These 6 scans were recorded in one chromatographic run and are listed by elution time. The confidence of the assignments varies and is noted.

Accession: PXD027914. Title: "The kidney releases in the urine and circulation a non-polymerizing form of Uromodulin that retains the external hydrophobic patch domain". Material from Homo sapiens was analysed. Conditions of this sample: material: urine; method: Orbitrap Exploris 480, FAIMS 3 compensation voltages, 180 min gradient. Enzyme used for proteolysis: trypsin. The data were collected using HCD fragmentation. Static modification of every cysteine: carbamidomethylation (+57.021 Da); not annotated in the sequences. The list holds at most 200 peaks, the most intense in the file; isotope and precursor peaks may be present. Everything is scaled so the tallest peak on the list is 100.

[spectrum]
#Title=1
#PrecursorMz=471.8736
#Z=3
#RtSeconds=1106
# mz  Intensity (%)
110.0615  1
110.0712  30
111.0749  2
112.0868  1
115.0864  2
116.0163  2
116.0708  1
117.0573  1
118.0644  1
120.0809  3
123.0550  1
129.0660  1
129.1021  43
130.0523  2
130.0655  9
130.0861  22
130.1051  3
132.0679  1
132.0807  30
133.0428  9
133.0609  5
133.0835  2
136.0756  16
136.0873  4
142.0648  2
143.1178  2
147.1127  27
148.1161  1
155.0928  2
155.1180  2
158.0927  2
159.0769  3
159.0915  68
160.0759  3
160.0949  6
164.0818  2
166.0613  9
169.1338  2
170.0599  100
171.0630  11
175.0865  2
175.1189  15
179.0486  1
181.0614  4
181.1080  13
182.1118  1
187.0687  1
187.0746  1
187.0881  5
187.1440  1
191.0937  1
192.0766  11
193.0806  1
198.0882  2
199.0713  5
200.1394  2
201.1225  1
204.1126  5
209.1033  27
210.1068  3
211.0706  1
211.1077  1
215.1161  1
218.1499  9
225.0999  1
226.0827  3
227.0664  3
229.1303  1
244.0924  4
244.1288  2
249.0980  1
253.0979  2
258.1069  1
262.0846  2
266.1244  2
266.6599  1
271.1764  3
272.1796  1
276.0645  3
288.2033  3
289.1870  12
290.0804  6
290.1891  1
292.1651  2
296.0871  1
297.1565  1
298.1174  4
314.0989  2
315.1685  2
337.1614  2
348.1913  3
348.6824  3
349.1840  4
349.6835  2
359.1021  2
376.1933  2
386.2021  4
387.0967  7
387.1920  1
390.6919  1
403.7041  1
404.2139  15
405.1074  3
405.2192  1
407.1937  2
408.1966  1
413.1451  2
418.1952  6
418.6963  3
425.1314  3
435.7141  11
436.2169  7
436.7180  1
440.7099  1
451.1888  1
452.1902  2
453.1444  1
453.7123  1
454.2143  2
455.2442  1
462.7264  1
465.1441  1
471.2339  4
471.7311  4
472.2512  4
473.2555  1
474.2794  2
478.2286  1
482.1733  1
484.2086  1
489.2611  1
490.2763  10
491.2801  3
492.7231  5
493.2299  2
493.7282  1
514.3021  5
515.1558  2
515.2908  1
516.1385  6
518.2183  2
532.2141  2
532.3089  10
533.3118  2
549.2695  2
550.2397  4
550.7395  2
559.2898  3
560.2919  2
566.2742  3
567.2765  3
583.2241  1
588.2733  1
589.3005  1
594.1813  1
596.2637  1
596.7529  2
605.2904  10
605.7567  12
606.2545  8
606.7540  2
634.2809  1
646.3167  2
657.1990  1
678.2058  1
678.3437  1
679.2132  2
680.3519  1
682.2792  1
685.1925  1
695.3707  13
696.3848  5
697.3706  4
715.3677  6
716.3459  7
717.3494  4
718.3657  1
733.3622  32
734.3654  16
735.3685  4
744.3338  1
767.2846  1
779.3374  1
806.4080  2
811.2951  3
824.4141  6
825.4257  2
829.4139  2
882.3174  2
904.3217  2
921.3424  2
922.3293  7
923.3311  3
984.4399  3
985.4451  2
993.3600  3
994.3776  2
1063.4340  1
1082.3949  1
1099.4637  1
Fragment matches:
y1 +K	147.11
y2 +A	218.15
y3 +A	289.19
y4 +D	404.21
y5 +K	532.31
y5^2	266.66
y6 +Y	695.37
y6^2	348.19
y7 +E	824.41
y8 +C	984.44
y8^2	492.72
y9 +D	1099.46
y9^2	550.24
y1-H2O	129.10
y1-NH3	130.09
y2-H2O	200.14
y2-NH3	201.12
y3-H2O	271.18
y4-H2O	386.20
y5-H2O	514.30
y6-NH3	678.34
y7-H2O	806.41
y7-H2O^2	403.70
y8-NH3^2	484.21
y10-NH3^2	605.76
b2-NH3	298.12
b3-NH3	413.15
DAA internal	258.11
KDA internal	315.17
DCE-H2O internal	387.10
DCE internal	405.11
YKD internal	407.19
CEY internal	453.14
YKDA internal	478.23
C(cam) immonium	133.04
Y immonium	136.08
W immonium	159.09
y1 iso1	148.12
W immonium iso1	160.09
y3 iso1	290.19
y4 iso1	405.22
YKD internal iso1	408.20
y5 iso1	533.31
y9^2 iso1	550.74
y10-NH3^2 iso1	606.25
y10-NH3^2 iso2	606.75
y8 iso1	985.45
Proposed sequence: WQDCEYKDAAK
ID confidence: near certain
Also possible: nothing close
Precursor mass error: -2.9 ppm; Bonds covered: 9 of 10; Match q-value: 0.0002; Organism: Homo sapiens

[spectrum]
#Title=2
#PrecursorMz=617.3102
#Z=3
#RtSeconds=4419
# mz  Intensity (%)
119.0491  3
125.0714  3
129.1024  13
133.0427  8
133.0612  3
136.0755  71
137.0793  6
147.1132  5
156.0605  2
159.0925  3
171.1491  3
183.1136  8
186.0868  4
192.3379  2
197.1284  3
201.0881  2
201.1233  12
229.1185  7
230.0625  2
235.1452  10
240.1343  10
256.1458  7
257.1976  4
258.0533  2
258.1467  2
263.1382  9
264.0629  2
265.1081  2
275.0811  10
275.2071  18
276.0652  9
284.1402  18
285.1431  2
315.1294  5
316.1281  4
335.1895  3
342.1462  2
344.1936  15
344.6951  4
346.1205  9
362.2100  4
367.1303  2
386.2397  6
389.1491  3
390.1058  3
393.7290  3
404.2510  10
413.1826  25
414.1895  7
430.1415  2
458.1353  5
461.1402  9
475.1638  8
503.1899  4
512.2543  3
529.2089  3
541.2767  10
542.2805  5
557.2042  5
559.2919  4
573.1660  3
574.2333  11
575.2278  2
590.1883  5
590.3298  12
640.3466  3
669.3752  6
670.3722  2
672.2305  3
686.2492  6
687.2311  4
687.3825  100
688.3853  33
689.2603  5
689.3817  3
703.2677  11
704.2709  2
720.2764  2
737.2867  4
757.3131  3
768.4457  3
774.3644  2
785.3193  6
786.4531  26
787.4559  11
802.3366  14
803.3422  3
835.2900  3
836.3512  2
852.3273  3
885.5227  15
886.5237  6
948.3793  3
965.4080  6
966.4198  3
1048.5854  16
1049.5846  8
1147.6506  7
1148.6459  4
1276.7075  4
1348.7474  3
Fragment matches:
y1 +K	147.11
y2 +K	275.21
y3 +E	404.25
y4 +W	590.33
y5 +P	687.38
y5^2	344.19
y6 +V	786.45
y6^2	393.73
y7 +V	885.52
y8 +Y	1048.59
y9 +V	1147.65
y10 +E	1276.71
y13^3 +CNA	541.28
b2 +LD	229.12
b3 +C	389.15
b4 +N	503.19
b5 +A	574.23
b6 +E	703.27
b7 +V	802.34
b8 +Y	965.41
y1-H2O	129.10
y2-H2O	257.20
y3-H2O	386.24
y5-H2O	669.38
y5-H2O^2	335.19
y6-H2O	768.45
b5-NH3	557.20
b6-NH3	686.25
b7-NH3	785.32
b8-NH3	948.38
a2	201.12
NA internal	186.09
VP internal	197.13
AE internal	201.09
VY-CO internal	235.15
EK-H2O internal	240.13
PW-CO internal	256.15
EK internal	258.15
VY internal	263.14
CN internal	275.08
DC internal	276.07
PW internal	284.14
NAE internal	315.13
WE internal	316.13
CNA internal	346.12
VYV internal	362.21
DCN internal	390.11
PWE internal	413.18
CNAE internal	475.16
VPWE internal	512.25
C(cam) immonium	133.04
Y immonium	136.08
W immonium	159.09
Y immonium iso1	137.08
PW internal iso1	285.14
y5^2 iso1	344.70
PWE internal iso1	414.19
y5-H2O iso1	670.37
y5 iso1	688.39
b6 iso1	704.27
y6 iso1	787.46
b7 iso1	803.34
y7 iso1	886.52
b8 iso1	966.42
y8 iso1	1049.58
y9 iso1	1148.65
Proposed sequence: LDCNAEVYVVPWEKK
ID confidence: near certain
Also possible: nothing close
Precursor mass error: +0.4 ppm; Bonds covered: 13 of 14; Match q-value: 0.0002; Organism: Homo sapiens

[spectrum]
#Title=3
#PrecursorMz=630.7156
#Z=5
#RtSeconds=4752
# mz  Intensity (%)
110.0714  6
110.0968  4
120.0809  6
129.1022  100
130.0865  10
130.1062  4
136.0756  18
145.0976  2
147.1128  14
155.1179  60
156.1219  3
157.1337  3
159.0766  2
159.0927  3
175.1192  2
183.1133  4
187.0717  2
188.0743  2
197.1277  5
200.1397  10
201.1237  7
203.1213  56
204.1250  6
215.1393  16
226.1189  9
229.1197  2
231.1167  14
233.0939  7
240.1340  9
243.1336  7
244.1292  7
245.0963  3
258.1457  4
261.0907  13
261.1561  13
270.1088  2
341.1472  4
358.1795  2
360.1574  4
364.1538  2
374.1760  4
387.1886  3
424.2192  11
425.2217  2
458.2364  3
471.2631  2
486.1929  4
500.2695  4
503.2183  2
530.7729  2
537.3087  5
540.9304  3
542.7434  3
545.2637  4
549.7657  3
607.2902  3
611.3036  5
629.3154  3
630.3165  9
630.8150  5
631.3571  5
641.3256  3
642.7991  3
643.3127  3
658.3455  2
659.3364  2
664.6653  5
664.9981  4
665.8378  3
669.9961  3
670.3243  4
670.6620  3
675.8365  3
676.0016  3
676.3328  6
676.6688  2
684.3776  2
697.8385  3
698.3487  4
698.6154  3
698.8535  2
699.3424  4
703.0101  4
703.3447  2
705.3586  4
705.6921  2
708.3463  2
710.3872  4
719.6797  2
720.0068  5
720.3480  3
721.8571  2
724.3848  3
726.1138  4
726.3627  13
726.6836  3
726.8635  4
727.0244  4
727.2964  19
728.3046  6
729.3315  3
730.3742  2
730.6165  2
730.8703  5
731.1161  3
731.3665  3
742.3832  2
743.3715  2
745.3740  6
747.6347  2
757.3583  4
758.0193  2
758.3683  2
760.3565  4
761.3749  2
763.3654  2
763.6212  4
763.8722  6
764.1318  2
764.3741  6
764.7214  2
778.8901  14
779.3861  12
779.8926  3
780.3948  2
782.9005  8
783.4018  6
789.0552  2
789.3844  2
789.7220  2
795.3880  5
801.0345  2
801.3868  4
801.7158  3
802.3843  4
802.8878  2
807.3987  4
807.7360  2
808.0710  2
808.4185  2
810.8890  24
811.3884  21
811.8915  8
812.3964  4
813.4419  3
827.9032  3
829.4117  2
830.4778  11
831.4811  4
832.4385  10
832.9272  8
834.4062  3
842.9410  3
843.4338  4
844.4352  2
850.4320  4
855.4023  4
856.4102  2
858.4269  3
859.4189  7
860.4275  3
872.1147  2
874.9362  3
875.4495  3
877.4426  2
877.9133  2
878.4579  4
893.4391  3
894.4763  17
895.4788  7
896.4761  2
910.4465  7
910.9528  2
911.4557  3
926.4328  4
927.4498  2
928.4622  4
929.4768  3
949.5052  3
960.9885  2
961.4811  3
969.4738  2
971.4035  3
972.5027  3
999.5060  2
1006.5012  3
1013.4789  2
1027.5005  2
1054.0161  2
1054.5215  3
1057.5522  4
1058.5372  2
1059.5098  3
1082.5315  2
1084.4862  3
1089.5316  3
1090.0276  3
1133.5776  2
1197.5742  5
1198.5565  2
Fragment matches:
y1 +K	147.11
y2 +N	261.16
y3 +Y	424.22
y4 +L	537.31
y7 +PM[Oxidation]L	894.48
y11^2	697.84
y13^2 +PE	810.89
y13^3	540.93
y14^2 +K	874.94
y15^2 +A	910.45
y16^2 +T	960.99
y17^3 +A	664.67
y18^2 +N[Deamidated]	1054.02
y18^3	703.01
y19^2 +A	1089.53
y19^3	726.68
y21^3 +EI	807.40
b2 +VM	231.12
b3 +E	360.16
b6 +LEK	730.37
b7 +E	859.42
b8 +I	972.50
b12^2	665.84
b16^2	878.46
b18^3 +DR	676.33
y1-H2O	129.10
y1-NH3	130.09
y2-NH3	244.13
y7-CH4SO	830.48
y7-NH3	877.44
y13-CH4SO^2	778.89
y14-CH4SO^2	842.94
b17-NH3^2	927.45
a2	203.12
PM[Oxidation]L internal	358.18
MEL internal	374.18
EKE internal	387.19
PM[Oxidation]LL internal	471.26
ELEK internal	500.27
MELE internal	503.22
PEDRND internal	727.30
Y immonium	136.08
y1-H2O iso1	130.11
a2 iso1	204.13
y3 iso1	425.22
y17^3 iso1	665.00
b18^3 iso1	676.67
y18^3 iso1	703.34
y19^3 iso1	727.02
PEDRND internal iso1	728.30
y13-CH4SO^2 iso1	779.39
y13-CH4SO^2 iso2	779.89
y13-CH4SO^2 iso3	780.39
y21^3 iso1	807.74
y21^3 iso2	808.07
y13^2 iso1	811.39
y13^2 iso2	811.89
y13^2 iso3	812.40
y7-CH4SO iso1	831.48
b7 iso1	860.43
y7 iso1	895.48
y7 iso2	896.48
y15^2 iso1	910.95
y15^2 iso2	911.46
y18^2 iso1	1054.52
y19^2 iso1	1090.03
Proposed sequence: VMELEKEIAN[Deamidated]ATAKPEDRNDPM[Oxidation]LLYNK
ID confidence: very likely
Also possible: VMELEKEIAN[Deamidated]ATAKPEDRNDP[Oxidation]MLLYNK - long shot
The site of the modification is ambiguous.
Precursor mass error: -0.1 ppm; Bonds covered: 18 of 26; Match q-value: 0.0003; Organism: Homo sapiens

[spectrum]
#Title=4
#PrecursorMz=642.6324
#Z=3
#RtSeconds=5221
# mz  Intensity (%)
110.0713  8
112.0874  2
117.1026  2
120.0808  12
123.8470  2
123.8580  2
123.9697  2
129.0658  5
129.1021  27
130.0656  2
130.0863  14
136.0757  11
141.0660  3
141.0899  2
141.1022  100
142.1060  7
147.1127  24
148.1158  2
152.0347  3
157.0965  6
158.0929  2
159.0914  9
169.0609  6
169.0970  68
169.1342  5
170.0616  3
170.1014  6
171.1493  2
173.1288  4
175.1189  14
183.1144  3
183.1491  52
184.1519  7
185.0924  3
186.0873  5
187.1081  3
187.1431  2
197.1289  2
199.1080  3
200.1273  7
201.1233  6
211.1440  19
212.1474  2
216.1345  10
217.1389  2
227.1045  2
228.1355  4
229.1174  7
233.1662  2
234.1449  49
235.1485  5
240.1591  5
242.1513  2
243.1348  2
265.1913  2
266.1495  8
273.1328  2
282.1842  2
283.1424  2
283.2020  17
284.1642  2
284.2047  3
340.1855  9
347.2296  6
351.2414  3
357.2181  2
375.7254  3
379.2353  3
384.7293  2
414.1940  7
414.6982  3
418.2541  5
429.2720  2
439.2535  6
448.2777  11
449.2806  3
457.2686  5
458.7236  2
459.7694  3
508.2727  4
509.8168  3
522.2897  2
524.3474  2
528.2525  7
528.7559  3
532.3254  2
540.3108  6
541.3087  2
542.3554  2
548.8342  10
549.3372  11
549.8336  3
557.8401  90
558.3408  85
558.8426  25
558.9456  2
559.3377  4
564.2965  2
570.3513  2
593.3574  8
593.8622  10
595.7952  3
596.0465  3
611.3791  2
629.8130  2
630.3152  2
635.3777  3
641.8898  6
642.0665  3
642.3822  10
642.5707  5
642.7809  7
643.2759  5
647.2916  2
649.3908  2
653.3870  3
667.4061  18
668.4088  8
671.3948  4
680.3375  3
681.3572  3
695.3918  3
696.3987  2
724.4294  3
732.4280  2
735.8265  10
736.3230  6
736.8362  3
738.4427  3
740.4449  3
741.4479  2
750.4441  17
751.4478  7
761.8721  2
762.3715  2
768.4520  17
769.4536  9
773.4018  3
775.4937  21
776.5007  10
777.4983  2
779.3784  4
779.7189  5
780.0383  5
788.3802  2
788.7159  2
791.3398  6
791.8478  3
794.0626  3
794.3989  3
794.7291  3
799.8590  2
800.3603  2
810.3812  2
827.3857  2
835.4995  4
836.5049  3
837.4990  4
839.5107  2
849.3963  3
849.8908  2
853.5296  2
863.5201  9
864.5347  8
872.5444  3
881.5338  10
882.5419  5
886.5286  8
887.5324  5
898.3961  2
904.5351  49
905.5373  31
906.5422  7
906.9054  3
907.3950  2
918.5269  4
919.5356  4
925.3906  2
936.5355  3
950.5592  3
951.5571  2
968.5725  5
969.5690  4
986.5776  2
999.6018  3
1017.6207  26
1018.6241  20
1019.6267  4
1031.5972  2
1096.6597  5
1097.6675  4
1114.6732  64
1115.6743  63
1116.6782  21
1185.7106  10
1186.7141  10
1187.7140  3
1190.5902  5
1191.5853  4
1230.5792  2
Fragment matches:
y1 +R	175.12
y3 +SR	418.25
y6 +YMD	827.39
y6^2	414.19
y8^2 +LD	528.25
y11^2 +WND	735.83
y12^2 +Q	799.86
y13^2 +V	849.40
y14^2 +D	906.91
b2 +LD	229.12
y1-NH3	158.09
y5-NH3	647.29
y7-NH3	925.39
y12-NH3^2	791.34
y14-NH3^2	898.40
a2	201.12
R-NH3 immonium	112.09
Y immonium	136.08
W immonium	159.09
y6^2 iso1	414.70
y8^2 iso1	528.76
y11^2 iso1	736.32
y12-NH3^2 iso1	791.85
y12^2 iso1	800.36
y13^2 iso1	849.89
Proposed sequence: LDVQWNDLDYMDSRR
ID confidence: very likely
Also possible: nothing close
Precursor mass error: +0.8 ppm; Bonds covered: 8 of 14; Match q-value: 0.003; Organism: Homo sapiens

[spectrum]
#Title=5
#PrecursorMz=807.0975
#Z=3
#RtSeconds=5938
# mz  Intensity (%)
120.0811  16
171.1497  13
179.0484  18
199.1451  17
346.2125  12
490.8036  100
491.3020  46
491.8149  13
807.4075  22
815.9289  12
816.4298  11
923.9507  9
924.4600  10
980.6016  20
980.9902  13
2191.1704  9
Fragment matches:
y9	980.60
y9^2	490.80
y16^2	815.93
y18^2 +TD	923.95
b2 +VV	199.15
b3 +F	346.21
a2	171.15
F immonium	120.08
y9^2 iso1	491.30
y16^2 iso1	816.43
y18^2 iso1	924.46
Proposed sequence: VVFLITDGYSNGGDPRPIAASLR at M+1
ID confidence: toss-up
Also possible: nothing close

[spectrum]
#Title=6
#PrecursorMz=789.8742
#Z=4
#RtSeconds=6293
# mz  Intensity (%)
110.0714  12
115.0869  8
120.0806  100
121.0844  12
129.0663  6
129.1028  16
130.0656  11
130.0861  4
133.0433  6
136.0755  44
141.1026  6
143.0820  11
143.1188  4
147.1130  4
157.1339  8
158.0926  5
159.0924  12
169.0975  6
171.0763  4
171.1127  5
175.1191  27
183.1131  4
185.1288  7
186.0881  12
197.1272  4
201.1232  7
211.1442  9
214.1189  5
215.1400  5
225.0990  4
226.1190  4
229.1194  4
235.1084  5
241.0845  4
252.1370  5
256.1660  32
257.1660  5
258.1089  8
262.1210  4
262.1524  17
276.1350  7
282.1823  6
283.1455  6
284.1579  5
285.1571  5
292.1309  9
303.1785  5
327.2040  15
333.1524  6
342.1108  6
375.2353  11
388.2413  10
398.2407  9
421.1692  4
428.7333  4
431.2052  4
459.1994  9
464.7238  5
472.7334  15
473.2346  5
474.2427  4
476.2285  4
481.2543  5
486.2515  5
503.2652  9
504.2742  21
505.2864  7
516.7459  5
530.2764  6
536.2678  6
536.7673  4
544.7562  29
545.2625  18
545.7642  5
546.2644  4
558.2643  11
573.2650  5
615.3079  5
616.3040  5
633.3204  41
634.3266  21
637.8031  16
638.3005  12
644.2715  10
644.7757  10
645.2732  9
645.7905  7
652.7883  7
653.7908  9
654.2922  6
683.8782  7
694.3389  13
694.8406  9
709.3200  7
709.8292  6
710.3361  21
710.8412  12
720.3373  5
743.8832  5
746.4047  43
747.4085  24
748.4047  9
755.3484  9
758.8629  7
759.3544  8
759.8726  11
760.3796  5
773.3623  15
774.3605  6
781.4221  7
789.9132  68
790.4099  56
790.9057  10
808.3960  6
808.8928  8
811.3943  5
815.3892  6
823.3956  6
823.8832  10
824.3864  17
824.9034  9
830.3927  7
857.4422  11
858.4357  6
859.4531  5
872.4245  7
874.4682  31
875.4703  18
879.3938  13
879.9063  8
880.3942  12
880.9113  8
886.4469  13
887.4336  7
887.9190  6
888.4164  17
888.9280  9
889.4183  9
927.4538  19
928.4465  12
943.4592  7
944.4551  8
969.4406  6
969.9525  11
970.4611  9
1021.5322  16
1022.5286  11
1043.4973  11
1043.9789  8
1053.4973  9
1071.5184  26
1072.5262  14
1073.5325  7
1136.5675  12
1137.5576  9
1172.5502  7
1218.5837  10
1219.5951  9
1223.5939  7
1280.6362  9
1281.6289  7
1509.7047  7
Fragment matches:
y1 +R	175.12
y3 +GR	388.24
y3^3	130.09
y4 +D	503.27
y4^2	252.14
y9	944.46
y9^2	472.73
y11^2 +GS	544.76
y12^2 +W[Dioxidation]	653.79
y13^2 +L	710.34
y14^2 +V	759.87
y15^2 +E	824.39
y16^2 +Q	888.42
y17^2 +Y	969.95
y18^2 +F	1043.50
b2 +FS	235.11
b4 +SH	459.20
b5 +V	558.26
b8 +GGT	773.36
b9 +L	886.45
b10 +G	943.46
b11 +Q	1071.52
b11^2	536.27
b12 +F	1218.58
b14 +YQ	1509.70
b14^2	755.35
y1-NH3	158.09
y12-H2O^2	644.78
y15-H2O^2	815.39
y16-NH3^2	879.91
b11-H2O	1053.50
a4	431.21
AA-CO internal	115.09
PA-CO internal	141.10
AA internal	143.08
LG-CO internal	143.12
PA internal	169.10
LG internal	171.11
GQ internal	186.09
TL-H2O internal	197.13
EV-CO internal	201.12
VGG internal	214.12
TL internal	215.14
SH internal	225.10
EV internal	229.12
QE internal	258.11
QF internal	276.14
YQ internal	292.13
YQE internal	421.17
H immonium	110.07
F immonium	120.08
Y immonium	136.08
W immonium	159.09
F immonium iso1	121.08
y9^2 iso1	473.23
b11^2 iso1	536.77
y11^2 iso1	545.26
y11^2 iso2	545.76
y11^2 iso3	546.26
y12-H2O^2 iso1	645.27
y12^2 iso1	654.29
y13^2 iso1	710.84
y14^2 iso1	760.38
b8 iso1	774.36
y17^2 iso1	970.46
b11 iso1	1072.53
b11 iso2	1073.53
b12 iso1	1219.60
Proposed sequence: FSSHVGGTLGQFYQEVLW[Dioxidation]GSPAASDDGRR
ID confidence: very likely
Also possible: nothing close
Precursor mass error: -0.6 ppm; Bonds covered: 18 of 28; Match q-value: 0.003; Organism: Homo sapiens